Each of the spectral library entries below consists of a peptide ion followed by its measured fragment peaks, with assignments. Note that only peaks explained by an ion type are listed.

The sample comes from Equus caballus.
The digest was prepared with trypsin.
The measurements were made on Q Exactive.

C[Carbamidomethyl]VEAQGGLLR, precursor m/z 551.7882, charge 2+
133.043	147	a(1)
175.119	368	y(1)
232.112	999	a(2)
260.106	139	b(2)
288.204	104	y(2)
389.149	129	b(3)
515.332	130	y(5)
643.390	104	y(6)
714.428	291	y(7)
843.469	361	y(8)
Match confidence: 99%

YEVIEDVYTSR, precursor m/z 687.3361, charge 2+
102.055	73	imm. E
136.076	999	imm. Y
175.119	125	y(1)
185.165	131	VI-28 internal
201.123	78	EV-28 internal
213.160	75	VI internal
229.119	44	EV internal
243.134	57	IE internal
265.118	589	a(2)
293.113	799	b(2)
358.161	47	IED internal
363.198	65	y(3)
392.182	101	b(3)
526.262	99	y(4)
625.330	243	y(5)
740.356	162	y(6)
869.400	329	y(7)
982.485	268	y(8)
1081.553	203	y(9)
Match confidence: 99%

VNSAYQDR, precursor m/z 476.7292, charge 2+
136.076	460	imm. Y
175.119	863	y(1)
197.092	325	b(2)-17
214.119	349	b(2)
418.204	385	y(3)
581.268	583	y(4)
652.306	375	y(5)
739.337	999	y(6)
853.382	382	y(7)
Match confidence: 99%